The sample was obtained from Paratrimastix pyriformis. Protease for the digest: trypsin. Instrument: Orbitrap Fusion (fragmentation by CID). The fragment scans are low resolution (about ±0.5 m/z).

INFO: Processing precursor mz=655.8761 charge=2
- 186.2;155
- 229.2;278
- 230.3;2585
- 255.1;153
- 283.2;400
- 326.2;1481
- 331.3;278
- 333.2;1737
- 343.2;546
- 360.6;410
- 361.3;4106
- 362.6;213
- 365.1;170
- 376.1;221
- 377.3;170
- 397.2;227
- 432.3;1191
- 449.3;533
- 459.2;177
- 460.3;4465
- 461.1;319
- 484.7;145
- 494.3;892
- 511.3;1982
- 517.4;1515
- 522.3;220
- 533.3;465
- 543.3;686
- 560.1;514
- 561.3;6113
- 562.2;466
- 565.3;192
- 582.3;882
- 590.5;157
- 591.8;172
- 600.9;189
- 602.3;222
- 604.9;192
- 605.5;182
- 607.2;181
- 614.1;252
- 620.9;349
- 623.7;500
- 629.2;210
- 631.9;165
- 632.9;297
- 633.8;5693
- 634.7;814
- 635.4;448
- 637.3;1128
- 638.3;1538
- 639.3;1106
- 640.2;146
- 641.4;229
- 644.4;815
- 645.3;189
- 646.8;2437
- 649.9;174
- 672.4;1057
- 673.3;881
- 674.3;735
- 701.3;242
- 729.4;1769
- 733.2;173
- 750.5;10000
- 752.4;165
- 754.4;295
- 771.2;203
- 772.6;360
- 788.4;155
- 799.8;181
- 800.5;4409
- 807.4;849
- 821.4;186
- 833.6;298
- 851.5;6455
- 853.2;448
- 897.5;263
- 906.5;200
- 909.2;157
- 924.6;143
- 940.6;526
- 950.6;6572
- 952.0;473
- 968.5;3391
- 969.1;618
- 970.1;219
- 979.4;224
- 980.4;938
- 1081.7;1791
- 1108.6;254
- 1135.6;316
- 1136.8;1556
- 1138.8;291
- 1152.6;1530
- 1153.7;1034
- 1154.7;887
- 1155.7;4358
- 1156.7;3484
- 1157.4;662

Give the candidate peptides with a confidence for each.
[TMT6plex]-MVTPAAPAPAR
Confidence in the match: high, 99%
Other contenders: n/a

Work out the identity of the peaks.
229.2 -> y2-NH3, 326.2 -> y3-NH3, 333.2 -> a1, 343.2 -> y3, 361.3 -> b1, 397.2 -> y4-NH3, 432.3 -> a2, 460.3 -> b2, 494.3 -> y5-NH3, 511.3 -> y5, 533.3 -> a3, 543.3 -> b3-H2O, 561.3 -> b3, 562.2 -> b3 isotope, 582.3 -> y6, 635.4 -> y7-H2O, 646.8 -> precursor-H2O^2, 729.4 -> b5, 750.5 -> y8, 800.5 -> b6, 833.6 -> y9-H2O, 851.5 -> y9, 897.5 -> b7, 940.6 -> a8, 950.6 -> y10, 968.5 -> b8, 1136.8 -> b10